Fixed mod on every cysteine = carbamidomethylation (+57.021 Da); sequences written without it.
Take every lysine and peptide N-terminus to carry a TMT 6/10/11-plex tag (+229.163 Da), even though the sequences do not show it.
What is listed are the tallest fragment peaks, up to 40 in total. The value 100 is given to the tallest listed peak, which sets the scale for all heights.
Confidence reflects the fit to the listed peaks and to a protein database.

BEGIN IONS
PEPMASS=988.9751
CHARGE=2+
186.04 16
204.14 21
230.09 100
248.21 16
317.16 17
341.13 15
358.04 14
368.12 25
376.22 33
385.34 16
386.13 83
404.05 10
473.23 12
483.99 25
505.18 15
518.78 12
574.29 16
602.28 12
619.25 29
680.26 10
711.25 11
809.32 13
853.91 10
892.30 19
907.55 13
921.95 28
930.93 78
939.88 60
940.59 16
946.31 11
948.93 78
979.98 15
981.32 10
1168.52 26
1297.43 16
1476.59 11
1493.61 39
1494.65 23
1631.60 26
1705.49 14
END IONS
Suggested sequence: SS[+79.9663]PVEFECINEK
Match probability: 98%
Modifications: phosphorylation on S2
Formula: C77[13C]8H136N17[15N]2O30PS
Theoretical neutral mass: 1975.9368 Da
Matched intensity: 47%
From protein: Copine-3 (CPNE3, O75131)
Taxon: Homo sapiens
Peak identities: {"b2-H3PO4": 386.13, "prec-H3PO4^2": 939.88, "y10": 1493.61, "y1": 376.22, "y3": 619.25, "y7": 1168.52, "b2": 483.99, "y10 M+1": 1494.65, "y5": 892.30, "b1": 317.16, "y8": 1297.43, "y2": 505.18, "prec-H2O^2": 979.98, "y1-H2O": 358.04, "b5": 809.32, "y3-NH3": 602.28, "b5-H3PO4": 711.25, "y10-NH3": 1476.59, "b4": 680.26}

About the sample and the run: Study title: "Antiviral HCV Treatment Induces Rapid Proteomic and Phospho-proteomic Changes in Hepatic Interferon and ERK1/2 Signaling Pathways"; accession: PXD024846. The sample was sourced from Homo sapiens. Experimental condition: material: liver biopsy; clinical group: chronic hepatitis C virus infection; treatment: before and after direct-acting antiviral therapy mixed in TMT plex. Measurements were performed with Orbitrap Fusion as the instrument. Fragment masses are of low resolution, good to about 0.5 m/z.